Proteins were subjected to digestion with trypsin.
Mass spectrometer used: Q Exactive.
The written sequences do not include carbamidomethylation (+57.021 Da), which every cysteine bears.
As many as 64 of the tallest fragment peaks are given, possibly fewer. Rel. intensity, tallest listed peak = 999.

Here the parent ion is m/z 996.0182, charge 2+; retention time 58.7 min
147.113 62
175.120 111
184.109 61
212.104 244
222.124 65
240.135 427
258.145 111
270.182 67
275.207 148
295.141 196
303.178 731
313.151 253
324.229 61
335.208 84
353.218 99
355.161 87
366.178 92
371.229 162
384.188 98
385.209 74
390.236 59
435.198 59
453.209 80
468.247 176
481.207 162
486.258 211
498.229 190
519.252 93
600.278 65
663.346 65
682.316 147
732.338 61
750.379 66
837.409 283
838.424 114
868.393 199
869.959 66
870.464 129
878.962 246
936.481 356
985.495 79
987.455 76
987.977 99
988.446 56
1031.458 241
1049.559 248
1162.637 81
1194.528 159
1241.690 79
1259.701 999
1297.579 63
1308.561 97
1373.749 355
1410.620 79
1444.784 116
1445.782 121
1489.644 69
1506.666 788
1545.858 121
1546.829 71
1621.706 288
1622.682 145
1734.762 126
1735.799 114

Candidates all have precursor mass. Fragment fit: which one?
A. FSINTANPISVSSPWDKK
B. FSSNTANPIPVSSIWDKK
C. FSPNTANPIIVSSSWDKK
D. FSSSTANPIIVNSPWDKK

Select C (FSPNTANPIIVSSSWDKK). b and y ions matched in the spectrum: 4 for A, 4 for B, 14 for C and 4 for D.

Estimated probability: 0.99
Fragment assignments: 147.113 (y1), 275.207 (y2), 390.236 (y3), 663.346 (y5), 750.379 (y6), 837.409 (y7), 936.481 (y8), 1049.559 (y9), 1162.637 (y10), 1259.701 (y11), 1373.749 (y12), 1444.784 (y13), 878.962 (y16^2+), 732.338 (b7), 1241.690 (y11-H2O), 869.959 (y16-H2O^2+), 870.464 (y16-NH3^2+), 600.278 (b6-H2O), 295.141 (int(PNT-H2O)), 313.151 (int(PNT)), 324.229 (int(PII)), 384.188 (int(PNTA)), 498.229 (int(PNTAN)), 1445.782 (y13 13C)